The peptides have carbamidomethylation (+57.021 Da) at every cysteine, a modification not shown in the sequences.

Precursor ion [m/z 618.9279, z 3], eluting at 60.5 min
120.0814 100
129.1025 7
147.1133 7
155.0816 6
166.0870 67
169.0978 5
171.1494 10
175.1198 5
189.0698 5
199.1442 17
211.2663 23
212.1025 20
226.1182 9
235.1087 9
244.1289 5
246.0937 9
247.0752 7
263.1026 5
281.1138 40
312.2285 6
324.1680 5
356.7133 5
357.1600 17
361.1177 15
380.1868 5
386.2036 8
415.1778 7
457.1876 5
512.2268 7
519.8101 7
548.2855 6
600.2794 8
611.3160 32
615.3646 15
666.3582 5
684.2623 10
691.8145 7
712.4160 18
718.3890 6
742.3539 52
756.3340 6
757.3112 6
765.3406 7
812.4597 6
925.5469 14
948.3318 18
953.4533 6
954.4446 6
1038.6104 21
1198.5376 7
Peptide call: KDAAPAGMPGGMGGMGGMDF
How sure: 90%
PTMs: none
Intensity explained: 59%
From protein: Chaperonin GroEL (groEL, P0CB35)
Protein's organism: Brucella abortus
Measured neutral mass: 1853.762 Da
Order taken from the database: K1-D2, P5-G7, P9-G11, M12-G14, M15-M18
Identified fragments: {"120.0814": "immonium F", "155.0816": "PG internal", "166.0870": "y1", "169.0978": "AP internal", "189.0698": "GM internal", "212.1025": "PGG internal", "226.1182": "b2-H2O", "244.1289": "b2", "247.0752": "MD internal", "263.1026": "y2-H2O", "281.1138": "y2", "357.1600": "PAGM internal", "361.1177": "GGMD internal", "386.2036": "b4", "457.1876": "PGGMGG internal", "611.3160": "b7", "742.3539": "b8", "953.4533": "b11", "1198.5376": "b14"}

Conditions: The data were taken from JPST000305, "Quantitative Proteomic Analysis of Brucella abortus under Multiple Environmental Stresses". Sample origin: Brucella abortus. Sample details: strain: 104-M; material: cells. Cleavage enzyme: trypsin. Acquisition was done on Q Exactive.